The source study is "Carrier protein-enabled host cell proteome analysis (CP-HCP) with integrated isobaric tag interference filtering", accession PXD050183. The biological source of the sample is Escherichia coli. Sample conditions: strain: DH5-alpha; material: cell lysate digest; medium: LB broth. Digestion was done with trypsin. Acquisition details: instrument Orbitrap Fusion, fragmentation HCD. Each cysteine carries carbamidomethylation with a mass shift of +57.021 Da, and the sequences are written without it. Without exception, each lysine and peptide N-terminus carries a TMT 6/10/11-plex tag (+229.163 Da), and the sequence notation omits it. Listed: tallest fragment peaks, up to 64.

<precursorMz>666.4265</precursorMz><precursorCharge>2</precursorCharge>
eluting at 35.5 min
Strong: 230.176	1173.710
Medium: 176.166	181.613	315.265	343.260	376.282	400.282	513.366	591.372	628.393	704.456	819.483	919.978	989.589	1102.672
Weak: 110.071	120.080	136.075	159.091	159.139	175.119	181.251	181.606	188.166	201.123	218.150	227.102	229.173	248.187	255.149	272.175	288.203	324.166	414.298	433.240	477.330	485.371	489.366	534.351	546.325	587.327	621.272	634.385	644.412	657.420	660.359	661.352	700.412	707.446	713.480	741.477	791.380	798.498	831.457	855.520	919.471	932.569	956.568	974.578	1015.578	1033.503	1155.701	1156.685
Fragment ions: 628.393 [b4]; 704.456 [y5]; 989.589 [y8]; 343.260 [b1]; 591.372 [y4]; 315.265 [a1]; 819.483 [y6]; 376.282 [y1]; 400.282 [b2]; 513.366 [b3]; 534.351 [y3]; 657.420 [parent-H2O++]; 741.477 [b5]; 485.371 [a3]; 798.498 [b6]; 477.330 [y2]; 855.520 [b7]; 932.569 [y7]; 956.568 [b8]; 713.480 [a5]
Best candidate: IGIDLGGTK
Match confidence: 99%
Modifications: only the fixed ones
Calculated monoisotopic mass: 1330.8226 Da
Source protein: Fructokinase (mak, P23917)
Location: 3-11
Protein's organism: Escherichia coli
Precursor neutral mass: 1330.838 Da